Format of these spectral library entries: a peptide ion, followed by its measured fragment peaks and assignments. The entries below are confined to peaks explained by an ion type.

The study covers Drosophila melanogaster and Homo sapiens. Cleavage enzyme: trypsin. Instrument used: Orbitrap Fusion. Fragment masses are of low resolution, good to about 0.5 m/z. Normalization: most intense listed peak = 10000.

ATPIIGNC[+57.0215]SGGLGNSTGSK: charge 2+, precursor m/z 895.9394
m/z=809.87 | intensity=10000 | ion=y17^2+
m/z=1124.36 | intensity=2872 | ion=y12
m/z=383.12 | intensity=2802 | ion=b4
m/z=1295.41 | intensity=2146 | ion=y14
m/z=129.04 | intensity=2132 | ion=y1-H2O
m/z=496.22 | intensity=2057 | ion=b5
m/z=147.08 | intensity=2003 | ion=y1
m/z=479.11 | intensity=2003 | ion=y5
m/z=877.32 | intensity=1943 | ion=y10
m/z=252.06 | intensity=1904 | ion=b3-H2O
m/z=964.41 | intensity=1845 | ion=y11
m/z=650.13 | intensity=1702 | ion=y7
m/z=355.19 | intensity=1521 | ion=a4
m/z=291.13 | intensity=1263 | ion=y3
m/z=1125.18 | intensity=1143 | ion=y12 isotope
m/z=1296.47 | intensity=1106 | ion=y14 isotope
Conf.: firm, 99%

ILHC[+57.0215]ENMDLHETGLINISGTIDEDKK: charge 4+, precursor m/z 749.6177
m/z=832.68 | intensity=10000 | ion=b14^2+
m/z=992.28 | intensity=5146 | ion=y9
m/z=775.94 | intensity=4761 | ion=b13^2+
m/z=945.69 | intensity=3645 | ion=b16^2+
m/z=993.36 | intensity=2961 | ion=y9 isotope
m/z=275.10 | intensity=2825 | ion=y2
m/z=888.78 | intensity=2164 | ion=b15^2+
m/z=519.00 | intensity=2063 | ion=y4
m/z=1002.40 | intensity=1772 | ion=b17^2+
m/z=635.16 | intensity=1731 | ion=b5-H2O
m/z=696.55 | intensity=1646 | ion=b11^2+
m/z=634.18 | intensity=1555 | ion=y5
m/z=974.29 | intensity=1410 | ion=y9-H2O
m/z=788.12 | intensity=1224 | ion=b21^3+
m/z=866.86 | intensity=1165 | ion=y16^2+
m/z=996.17 | intensity=1099 | ion=b8-NH3
Conf.: firm, 99%

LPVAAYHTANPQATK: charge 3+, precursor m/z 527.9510
m/z=490.52 | intensity=10000 | ion=y14^3+
m/z=636.91 | intensity=7909 | ion=y12^2+
m/z=686.47 | intensity=5652 | ion=y13^2+
m/z=735.02 | intensity=5394 | ion=y14^2+
m/z=484.24 | intensity=5349 | ion=y9^2+
m/z=136.10 | intensity=3941 | ion=immonium Y
m/z=729.29 | intensity=3272 | ion=y7
m/z=183.18 | intensity=3247 | ion=a2
m/z=544.25 | intensity=3060 | ion=y5
m/z=830.35 | intensity=2994 | ion=y8
m/z=211.16 | intensity=2415 | ion=b2
m/z=147.11 | intensity=1954 | ion=y1
m/z=601.36 | intensity=1856 | ion=y11^2+
m/z=658.21 | intensity=1767 | ion=y6
m/z=248.19 | intensity=1654 | ion=y2
m/z=831.36 | intensity=1586 | ion=y8 isotope
m/z=967.41 | intensity=1574 | ion=y9
m/z=522.00 | intensity=1516 | ion=parent-H2O^3+
m/z=545.25 | intensity=1469 | ion=y5 isotope
m/z=730.39 | intensity=1379 | ion=y7 isotope
Conf.: firm, 99%

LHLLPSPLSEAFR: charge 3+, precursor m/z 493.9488
m/z=609.24 | intensity=10000 | ion=y5
m/z=364.23 | intensity=4243 | ion=b3
m/z=643.27 | intensity=3906 | ion=b6-H2O
m/z=477.25 | intensity=3599 | ion=b4
m/z=661.29 | intensity=2898 | ion=b6
m/z=393.15 | intensity=2856 | ion=y3
m/z=722.21 | intensity=2742 | ion=y6
m/z=251.13 | intensity=2683 | ion=b2
m/z=610.20 | intensity=2600 | ion=y5 isotope
m/z=522.19 | intensity=1829 | ion=y4
m/z=175.09 | intensity=1820 | ion=y1
m/z=120.06 | intensity=1594 | ion=immonium F
m/z=183.11 | intensity=1554 | ion=b3^2+
m/z=819.31 | intensity=1149 | ion=y7
m/z=365.26 | intensity=1110 | ion=b3 isotope
m/z=401.32 | intensity=1075 | ion=y7-H2O^2+
m/z=644.22 | intensity=1066 | ion=b6-H2O isotope
m/z=410.22 | intensity=1053 | ion=y7^2+
m/z=662.33 | intensity=905 | ion=b6 isotope
m/z=723.22 | intensity=707 | ion=y6 isotope
m/z=478.14 | intensity=706 | ion=b4 isotope
m/z=820.26 | intensity=483 | ion=y7 isotope
m/z=223.11 | intensity=341 | ion=a2
Conf.: firm, 99%

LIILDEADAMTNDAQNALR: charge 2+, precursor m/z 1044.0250
m/z=227.14 | intensity=10000 | ion=b2
m/z=1002.41 | intensity=5605 | ion=y9
m/z=340.24 | intensity=5044 | ion=b3
m/z=199.20 | intensity=4636 | ion=a2
m/z=1133.44 | intensity=3726 | ion=y10
m/z=1003.37 | intensity=3472 | ion=y9 isotope
m/z=672.31 | intensity=3242 | ion=y6
m/z=1134.42 | intensity=3083 | ion=y10 isotope
m/z=901.32 | intensity=3003 | ion=y8
m/z=342.15 | intensity=2347 | ion=y3-NH3
m/z=473.25 | intensity=2279 | ion=y4
m/z=1204.47 | intensity=1918 | ion=y11
m/z=175.12 | intensity=1598 | ion=y1
m/z=584.27 | intensity=1445 | ion=y5-NH3
m/z=787.30 | intensity=1410 | ion=y7
m/z=902.31 | intensity=1394 | ion=y8 isotope
m/z=601.25 | intensity=1344 | ion=y5
m/z=655.32 | intensity=1309 | ion=y6-NH3
m/z=288.23 | intensity=1301 | ion=y2
m/z=359.18 | intensity=1296 | ion=y3
m/z=453.27 | intensity=941 | ion=b4
m/z=1319.48 | intensity=934 | ion=y12
m/z=673.32 | intensity=912 | ion=y6 isotope
m/z=455.27 | intensity=901 | ion=y4-H2O
m/z=568.35 | intensity=896 | ion=b5
m/z=883.32 | intensity=857 | ion=b8 or y8-H2O
m/z=1390.51 | intensity=723 | ion=y13
m/z=585.24 | intensity=665 | ion=y5-NH3 isotope
m/z=954.37 | intensity=660 | ion=b9
m/z=697.29 | intensity=652 | ion=b6
m/z=788.32 | intensity=620 | ion=y7 isotope
m/z=425.29 | intensity=572 | ion=a4
m/z=985.32 | intensity=566 | ion=y9-NH3
m/z=474.21 | intensity=539 | ion=y4 isotope
m/z=1391.50 | intensity=483 | ion=y13 isotope
Conf.: firm, 99%

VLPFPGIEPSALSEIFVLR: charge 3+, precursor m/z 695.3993
m/z=863.31 | intensity=10000 | ion=y7
m/z=185.04 | intensity=6694 | ion=a2
m/z=534.31 | intensity=6616 | ion=y4
m/z=120.05 | intensity=6377 | ion=immonium F
m/z=647.26 | intensity=6318 | ion=y5
m/z=814.35 | intensity=5581 | ion=y15^2+
m/z=387.23 | intensity=4072 | ion=y3
m/z=976.50 | intensity=3752 | ion=y8
m/z=288.11 | intensity=3718 | ion=y2
m/z=864.28 | intensity=3367 | ion=y7 isotope
m/z=849.30 | intensity=3123 | ion=b16^2+
m/z=776.34 | intensity=2925 | ion=y6
m/z=213.04 | intensity=2708 | ion=b2
m/z=157.01 | intensity=2695 | ion=y1-H2O
m/z=175.10 | intensity=2666 | ion=y1
m/z=388.95 | intensity=2328 | ion=y6^2+
m/z=950.39 | intensity=2289 | ion=b9
m/z=724.22 | intensity=2189 | ion=b7
m/z=616.43 | intensity=2107 | ion=y11^2+
m/z=369.12 | intensity=1934 | ion=y3-H2O
Conf.: firm, 99%